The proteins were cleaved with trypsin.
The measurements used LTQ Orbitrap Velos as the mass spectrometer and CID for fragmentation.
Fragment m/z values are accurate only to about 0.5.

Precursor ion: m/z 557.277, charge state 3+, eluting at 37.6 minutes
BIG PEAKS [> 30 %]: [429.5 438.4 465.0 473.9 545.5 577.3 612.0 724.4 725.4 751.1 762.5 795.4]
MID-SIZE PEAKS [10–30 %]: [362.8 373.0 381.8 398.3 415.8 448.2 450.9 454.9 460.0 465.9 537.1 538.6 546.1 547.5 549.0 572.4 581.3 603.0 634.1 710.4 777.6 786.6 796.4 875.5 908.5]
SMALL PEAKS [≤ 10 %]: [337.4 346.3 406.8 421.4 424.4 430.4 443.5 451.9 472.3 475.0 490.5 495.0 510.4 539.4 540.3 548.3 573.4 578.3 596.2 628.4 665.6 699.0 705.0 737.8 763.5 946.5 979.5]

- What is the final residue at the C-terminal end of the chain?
  K, lysine.

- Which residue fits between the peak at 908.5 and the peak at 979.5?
  A residue mass of 71.0, that of alanine (A), matches the observed gap of 71.0.

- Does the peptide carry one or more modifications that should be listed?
  No, nothing to report.

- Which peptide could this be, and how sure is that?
  PADTPVTLLAQDEDGK
Estimated confidence: highly likely

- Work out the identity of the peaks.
  448.2 = y4, 346.3 = y6++, 381.8 = y7++, 875.5 = y8, 438.4 = y8++, 495.0 = y9++, 545.5 = y10++, 581.3 = b6, 795.4 = b8, 398.3 = b8++, 908.5 = b9, 454.9 = b9++, 979.5 = b10, 490.5 = b10++, 612.0 = b12++, 762.5 = b15++ or y7, 796.4 = b8 M+1

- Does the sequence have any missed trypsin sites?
  Zero.

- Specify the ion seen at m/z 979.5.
  That peak, m/z 979.5, is b10: the first 10 residues (PADTPVTLLA), charge 1+.